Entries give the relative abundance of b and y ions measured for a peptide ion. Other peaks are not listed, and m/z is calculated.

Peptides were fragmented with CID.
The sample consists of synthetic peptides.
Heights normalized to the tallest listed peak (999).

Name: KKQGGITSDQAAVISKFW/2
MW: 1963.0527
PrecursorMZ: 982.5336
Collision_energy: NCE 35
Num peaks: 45
352.1656 43 y2
385.2558 11 b3
442.2773 9 b4
458.2484 24 b9 2+
480.2605 46 y3
499.2987 11 b5
522.2776 4 b10 2+
525.2925 9 y9 2+
557.7962 15 b11 2+
567.2925 124 y4
593.3148 25 b12 2+
612.3828 54 b6
626.3220 12 y11 2+
642.8489 112 b13 2+
680.3766 112 y5
699.3910 171 b14 2+
713.4304 50 b7
742.9070 122 b15 2+
779.4450 74 y6
790.4094 4 y15 2+
800.4625 42 b8
806.9545 304 b16 2+
850.4822 43 y7
854.4387 35 y16 2+
880.4887 999 b17 2+
915.4894 299 b9
918.4861 255 y17 2+
921.5193 29 y8
1043.5480 44 b10
1049.5779 123 y9
1114.5851 60 b11
1164.6047 23 y10
1185.6222 110 b12
1251.6368 45 y11
1284.6907 320 b13
1352.6844 69 y12
1397.7747 301 b14
1465.7686 12 y13
1484.8068 84 b15
1522.7900 14 y14
1579.8115 48 y15
1612.9017 17 b16
1707.8701 21 y16
1759.9701 1 b17
1835.9650 2 y17

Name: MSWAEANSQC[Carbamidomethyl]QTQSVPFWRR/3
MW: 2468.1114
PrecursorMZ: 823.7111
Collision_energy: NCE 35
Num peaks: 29
331.2201 4 y2
381.2139 236 y5 2+
405.1591 72 b3
474.2641 127 y7 2+
476.1962 112 b4
517.2994 49 y3
538.2934 56 y8 2+
605.2388 108 b5
664.3678 86 y4
676.2759 93 b6
761.4205 131 y5
796.8912 328 y12 2+
860.4890 37 y6
877.3509 115 b8
897.4286 432 y14 2+
932.9472 679 y15 2+
997.4685 342 y16 2+
1005.4095 52 b9
1032.9871 999 y17 2+
1075.5796 22 y8
1148.0071 96 b19 2+
1165.4401 48 b10
1169.5427 240 y19 2+
1176.6272 70 y9
1293.4987 24 b11
1304.6858 23 y10
1394.5464 26 b12
1522.6050 11 b13
1708.7053 25 b15

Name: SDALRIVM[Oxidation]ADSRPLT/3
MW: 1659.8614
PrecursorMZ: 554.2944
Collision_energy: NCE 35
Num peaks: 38
203.0663 98 b2
233.1496 2 y2
272.1479 2 b5 2+
274.1034 84 b3
287.1714 3 y5 2+
328.6899 14 b6 2+
330.2024 42 y3
344.6848 3 y6 2+
378.2242 86 b7 2+
380.2034 15 y7 2+
387.1874 35 b4
451.7419 343 b8 2+
453.7211 234 y8 2+
486.3035 49 y4
487.2604 255 b9 2+
503.2553 127 y9 2+
543.2885 55 b5
544.7739 129 b10 2+
559.7974 1 y10 2+
573.3355 272 y5
588.2899 44 b11 2+
637.8479 215 y11 2+
656.3726 102 b6
666.3405 118 b12 2+
688.3624 174 y6
694.3900 205 y12 2+
714.8668 9 b13 2+
729.9085 999 y13 2+
755.4410 141 b7
759.3995 235 y7
771.4089 395 b14 2+
787.4219 56 y14 2+
902.4764 19 b8
906.4349 115 y8
973.5135 4 b9
1005.5034 4 y9
1088.5405 4 b10
1118.5874 1 y10